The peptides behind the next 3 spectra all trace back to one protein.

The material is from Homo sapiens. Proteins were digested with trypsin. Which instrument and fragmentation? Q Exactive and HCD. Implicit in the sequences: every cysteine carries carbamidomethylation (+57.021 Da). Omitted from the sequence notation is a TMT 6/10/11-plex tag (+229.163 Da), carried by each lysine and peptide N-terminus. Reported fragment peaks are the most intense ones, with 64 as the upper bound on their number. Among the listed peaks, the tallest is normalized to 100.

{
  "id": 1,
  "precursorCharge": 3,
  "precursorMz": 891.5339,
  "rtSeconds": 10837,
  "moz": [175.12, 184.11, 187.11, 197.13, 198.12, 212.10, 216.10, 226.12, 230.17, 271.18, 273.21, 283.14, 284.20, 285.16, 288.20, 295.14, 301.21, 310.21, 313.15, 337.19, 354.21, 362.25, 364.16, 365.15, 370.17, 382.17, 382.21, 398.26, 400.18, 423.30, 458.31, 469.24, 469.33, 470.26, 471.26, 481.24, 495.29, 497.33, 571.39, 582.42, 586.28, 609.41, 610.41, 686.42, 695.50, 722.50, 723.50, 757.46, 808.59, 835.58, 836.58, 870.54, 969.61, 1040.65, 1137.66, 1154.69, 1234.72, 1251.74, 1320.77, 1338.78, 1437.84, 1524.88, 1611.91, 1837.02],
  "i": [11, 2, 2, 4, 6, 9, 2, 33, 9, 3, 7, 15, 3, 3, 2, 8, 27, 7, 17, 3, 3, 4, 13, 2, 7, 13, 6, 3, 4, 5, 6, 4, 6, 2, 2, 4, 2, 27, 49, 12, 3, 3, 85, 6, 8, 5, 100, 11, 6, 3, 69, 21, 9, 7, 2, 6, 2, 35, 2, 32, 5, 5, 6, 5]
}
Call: APVIIIPQSSVSPNAVIADLGLIR
ID confidence: 99%
Peaks accounted for:
b5+ 723.50
b4+ 610.41
b6+ 836.58
y5+ 571.39
y12+ 1251.74
PQ internal 226.12
y13+ 1338.78
b3+ 497.33
b1+ 301.21
y8+ 870.54
PQS internal 313.15
PNA internal 283.14
a4+ 582.42
y1+ 175.12
y7+ 757.46
y9+ 969.61
cleaved tag 230.17
PN internal 212.10
PQS-H2O internal 295.14
a5+ 695.50
SPNA internal 370.17
y10+ 1040.65
a1+ 273.21
PVI internal 310.21
a6+ 808.59
y16+ 1611.91
a3+ 469.33
y6+ 686.42
PNAV internal 382.21
PQ-CO internal 198.12
y11+ 1154.69
y4+ 458.31
y18+ 1837.02
y14+ 1437.84
y15+ 1524.88
PVII internal 423.30
PQSS internal 400.18
PV internal 197.13
NAV internal 285.16
AVI internal 284.20
b2+ 398.26
y2-NH3+ 271.18
PQSSVS internal 586.28
y2+ 288.20
PNAVI internal 495.29
y12-NH3+ 1234.72
y13-H2O+ 1320.77
y11-NH3+ 1137.66
PN-CO internal 184.11
SV internal 187.11
QS internal 216.10

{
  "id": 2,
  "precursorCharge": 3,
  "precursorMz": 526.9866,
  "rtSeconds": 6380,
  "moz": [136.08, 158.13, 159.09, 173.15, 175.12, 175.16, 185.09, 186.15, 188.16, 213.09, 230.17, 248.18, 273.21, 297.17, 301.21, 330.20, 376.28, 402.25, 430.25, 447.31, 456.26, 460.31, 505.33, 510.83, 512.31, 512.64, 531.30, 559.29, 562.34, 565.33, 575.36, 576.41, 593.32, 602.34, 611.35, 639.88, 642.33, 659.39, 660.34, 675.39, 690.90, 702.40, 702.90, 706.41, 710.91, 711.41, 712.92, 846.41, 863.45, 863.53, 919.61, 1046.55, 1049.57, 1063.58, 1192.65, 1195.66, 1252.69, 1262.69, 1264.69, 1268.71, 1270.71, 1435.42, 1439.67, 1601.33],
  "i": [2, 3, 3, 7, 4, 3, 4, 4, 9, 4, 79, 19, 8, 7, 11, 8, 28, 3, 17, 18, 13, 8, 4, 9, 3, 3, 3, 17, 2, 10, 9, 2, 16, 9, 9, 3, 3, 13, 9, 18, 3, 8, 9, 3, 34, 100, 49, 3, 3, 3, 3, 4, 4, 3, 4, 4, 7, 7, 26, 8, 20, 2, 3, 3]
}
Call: AEETWKK
ID confidence: 99%
Peaks accounted for:
cleaved tag 230.17
y1+ 376.28
b3+ 559.29
b2+ 430.25
b1+ 301.21
b4+ 660.34
y4++ 510.83
y5++ 575.36
b6++ 602.34
a1+ 273.21
y3++ 460.31
a3+ 531.30
b5+ 846.41
y6++ 639.88
a2+ 402.25
b4-H2O+ 642.33
y3+ 919.61
imm W 159.09

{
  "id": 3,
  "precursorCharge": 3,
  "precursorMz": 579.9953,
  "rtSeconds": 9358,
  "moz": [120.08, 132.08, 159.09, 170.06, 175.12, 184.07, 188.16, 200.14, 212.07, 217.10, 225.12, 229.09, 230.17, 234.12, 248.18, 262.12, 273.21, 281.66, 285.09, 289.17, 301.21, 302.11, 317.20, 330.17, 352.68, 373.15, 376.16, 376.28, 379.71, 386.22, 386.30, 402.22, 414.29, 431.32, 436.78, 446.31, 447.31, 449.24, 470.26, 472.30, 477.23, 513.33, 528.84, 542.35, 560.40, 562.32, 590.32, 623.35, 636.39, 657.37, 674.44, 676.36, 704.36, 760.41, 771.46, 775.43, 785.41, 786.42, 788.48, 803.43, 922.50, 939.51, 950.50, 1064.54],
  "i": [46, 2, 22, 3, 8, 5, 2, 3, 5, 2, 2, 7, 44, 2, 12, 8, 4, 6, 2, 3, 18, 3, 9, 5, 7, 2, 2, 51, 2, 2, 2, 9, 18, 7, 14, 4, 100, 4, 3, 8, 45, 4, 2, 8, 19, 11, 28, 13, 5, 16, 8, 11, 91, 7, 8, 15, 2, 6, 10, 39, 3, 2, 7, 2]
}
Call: SCLNVFNNLAK
ID confidence: 99%
Peaks accounted for:
y2+ 447.31
b4+ 704.36
y1+ 376.28
imm F 120.08
b2+ 477.23
cleaved tag 230.17
b5+ 803.43
b3+ 590.32
y3+ 560.40
a5+ 775.43
a4+ 676.36
a3+ 562.32
y5+ 788.48
b1+ 317.20
y5-NH3+ 771.46
FN internal 262.12
y4+ 674.44
b6+ 950.50
NN internal 229.09
a2+ 449.24
a6+ 922.50
b7+ 1064.54
FN-CO internal 234.12
FNN internal 376.16
b5-H2O+ 785.41

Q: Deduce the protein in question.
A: Intermembrane lipid transfer protein VPS13C (VPS13C, Q709C8).